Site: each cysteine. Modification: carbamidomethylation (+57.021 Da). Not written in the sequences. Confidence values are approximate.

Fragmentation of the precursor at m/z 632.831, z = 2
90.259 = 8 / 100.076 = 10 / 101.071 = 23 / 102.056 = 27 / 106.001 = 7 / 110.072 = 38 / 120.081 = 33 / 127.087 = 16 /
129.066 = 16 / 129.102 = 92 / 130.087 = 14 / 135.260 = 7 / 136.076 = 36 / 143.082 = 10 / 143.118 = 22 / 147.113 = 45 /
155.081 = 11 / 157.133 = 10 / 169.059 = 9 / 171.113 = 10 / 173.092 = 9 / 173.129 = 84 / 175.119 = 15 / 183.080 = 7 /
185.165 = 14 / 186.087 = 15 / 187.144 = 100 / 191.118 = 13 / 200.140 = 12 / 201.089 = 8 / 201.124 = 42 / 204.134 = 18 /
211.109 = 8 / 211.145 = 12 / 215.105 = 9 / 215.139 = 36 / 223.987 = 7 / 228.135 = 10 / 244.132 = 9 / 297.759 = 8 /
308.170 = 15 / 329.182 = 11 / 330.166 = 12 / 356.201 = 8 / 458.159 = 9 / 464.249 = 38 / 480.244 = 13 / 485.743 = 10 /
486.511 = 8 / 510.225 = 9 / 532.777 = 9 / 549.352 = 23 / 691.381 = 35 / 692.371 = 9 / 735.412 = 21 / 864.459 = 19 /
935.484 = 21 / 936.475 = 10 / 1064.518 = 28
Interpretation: SLEAEADFRVK
Match confidence: 99%
Modifications: none
Bonds covered: 6 of 10
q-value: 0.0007
Protein's organism: Anaerostipes caccae
Precursor neutral mass: 1263.647 Da
Residues whose order the peaks leave open: S1-L2, A6-D7, F8-V10
Interpreted peaks:
  102.056 Imm-E
  120.081 Imm-F
  129.102 y1-18
  130.087 y1-17
  147.113 y1
  173.129 a2
  201.124 b2
  330.166 b3
  532.777 y9(2+)
  549.352 y4
  735.412 y6
  864.459 y7

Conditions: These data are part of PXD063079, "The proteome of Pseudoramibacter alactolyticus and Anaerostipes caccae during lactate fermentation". Species listed for the study: Anaerostipes caccae and Pseudoramibacter alactolyticus. The digesting enzyme was trypsin. How were the spectra acquired? On Q Exactive, using HCD.